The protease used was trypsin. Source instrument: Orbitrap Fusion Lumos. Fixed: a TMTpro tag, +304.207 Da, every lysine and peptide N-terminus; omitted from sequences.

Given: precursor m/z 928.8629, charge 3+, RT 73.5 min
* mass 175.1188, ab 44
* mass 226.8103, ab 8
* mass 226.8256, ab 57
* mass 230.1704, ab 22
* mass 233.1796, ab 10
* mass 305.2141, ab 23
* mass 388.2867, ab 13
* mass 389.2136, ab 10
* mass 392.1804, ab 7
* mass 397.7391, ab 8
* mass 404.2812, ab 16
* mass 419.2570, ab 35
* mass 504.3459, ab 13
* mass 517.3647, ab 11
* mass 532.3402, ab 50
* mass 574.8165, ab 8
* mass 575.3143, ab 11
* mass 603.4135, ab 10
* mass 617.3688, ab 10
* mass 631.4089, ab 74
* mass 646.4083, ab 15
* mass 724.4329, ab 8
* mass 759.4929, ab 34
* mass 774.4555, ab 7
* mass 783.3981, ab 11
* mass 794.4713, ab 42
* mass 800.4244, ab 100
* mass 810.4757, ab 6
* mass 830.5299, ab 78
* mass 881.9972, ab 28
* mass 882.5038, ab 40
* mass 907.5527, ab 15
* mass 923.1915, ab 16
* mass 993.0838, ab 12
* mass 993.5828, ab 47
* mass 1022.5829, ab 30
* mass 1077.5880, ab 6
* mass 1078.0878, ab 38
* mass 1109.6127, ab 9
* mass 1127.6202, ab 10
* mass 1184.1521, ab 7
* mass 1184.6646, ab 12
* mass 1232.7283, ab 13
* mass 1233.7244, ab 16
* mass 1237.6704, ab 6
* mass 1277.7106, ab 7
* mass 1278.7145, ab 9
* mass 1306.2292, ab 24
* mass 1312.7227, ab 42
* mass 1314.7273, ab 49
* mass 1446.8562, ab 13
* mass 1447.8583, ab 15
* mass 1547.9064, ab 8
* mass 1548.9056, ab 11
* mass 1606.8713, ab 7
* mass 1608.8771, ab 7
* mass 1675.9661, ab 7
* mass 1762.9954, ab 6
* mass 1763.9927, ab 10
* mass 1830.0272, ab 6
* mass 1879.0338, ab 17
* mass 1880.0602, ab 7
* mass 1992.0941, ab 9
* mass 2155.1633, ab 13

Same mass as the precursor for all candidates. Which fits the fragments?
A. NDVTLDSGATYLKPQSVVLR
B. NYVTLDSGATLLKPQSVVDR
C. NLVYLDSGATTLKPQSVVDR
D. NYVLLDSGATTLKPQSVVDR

The answer is C. Per candidate, the matched b and y ions number 2 for A, 7 for B, 21 for C and 18 for D.

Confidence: 0.99
Annotation: 175.1188 [y1] | 305.2141 [cleaved tag] | 389.2136 [y3] | 392.1804 [int(YLD)] | 419.2570 [b1] | 504.3459 [a2] | 532.3402 [b2] | 575.3143 [y5] | 603.4135 [a3] | 631.4089 [b3] | 774.4555 [y11^2] | 783.3981 [y7-NH3] | 794.4713 [b4] | 800.4244 [y7] | 881.9972 [y14^2] | 882.5038 [y14^2 M+1] | 907.5527 [b5] | 923.1915 [parent-NH3^3] | 993.0838 [b13^2] | 1022.5829 [b6] | 1077.5880 [y17^2] | 1109.6127 [b7] | 1232.7283 [y8] | 1233.7244 [y8 M+1] | 1237.6704 [b9] | 1446.8562 [y10] | 1447.8583 [y10 M+1] | 1547.9064 [y11] | 1548.9056 [y11 M+1] | 1675.9661 [y13] | 1762.9954 [y14] | 1763.9927 [y14 M+1]